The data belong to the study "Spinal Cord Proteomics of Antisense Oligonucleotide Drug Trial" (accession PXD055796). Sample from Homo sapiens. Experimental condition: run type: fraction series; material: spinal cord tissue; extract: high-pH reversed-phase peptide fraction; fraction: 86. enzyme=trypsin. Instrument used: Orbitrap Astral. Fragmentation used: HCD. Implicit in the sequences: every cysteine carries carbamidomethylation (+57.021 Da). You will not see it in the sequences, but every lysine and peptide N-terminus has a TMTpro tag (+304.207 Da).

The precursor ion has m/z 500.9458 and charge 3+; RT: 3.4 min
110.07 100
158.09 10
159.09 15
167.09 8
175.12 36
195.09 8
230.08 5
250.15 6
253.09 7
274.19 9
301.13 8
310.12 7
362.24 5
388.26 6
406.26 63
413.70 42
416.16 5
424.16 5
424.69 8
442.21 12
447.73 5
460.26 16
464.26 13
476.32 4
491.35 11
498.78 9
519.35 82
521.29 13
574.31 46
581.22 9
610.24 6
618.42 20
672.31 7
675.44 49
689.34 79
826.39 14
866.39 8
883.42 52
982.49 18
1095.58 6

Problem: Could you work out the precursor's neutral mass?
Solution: 1499.816 Da, the result of (m/z minus 1.00728) times 3.

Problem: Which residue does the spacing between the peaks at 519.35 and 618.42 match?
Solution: Gap of 99.07 observed, consistent with residue mass 99.07 for valine (V).

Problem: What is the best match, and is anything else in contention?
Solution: TLVGHDNWVR
Match probability: 0.99

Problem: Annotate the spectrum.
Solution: immonium H 110.07, b2+ 519.35, y5+ 689.34, b1+ 406.26, y7+ 883.42, b4+ 675.44, y4+ 574.31, y6++ 413.70, y1+ 175.12, b3+ 618.42, y8+ 982.49, y3+ 460.26, immonium W 159.09, y6+ 826.39, b6++ 464.26, y7++ 442.21, a2+ 491.35, y1-NH3+ 158.09, y2+ 274.19, int(GH) 195.09, y7-NH3+ 866.39, int(GH-CO) 167.09, int(HD) 253.09, int(GHD) 310.12, y5-NH3+ 672.31, y9+ 1095.58, int(DN) 230.08, int(GHDN) 424.16

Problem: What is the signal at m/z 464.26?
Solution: Ion: b6++. m/z: 464.26. Corresponds to the first 6 residues (TLVGHD), charge 2+.

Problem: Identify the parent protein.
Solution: Platelet-activating factor acetylhydrolase IB subunit beta (PAFAH1B1, P43034), residues 333 to 342.

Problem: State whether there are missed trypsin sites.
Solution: No missed cleavages.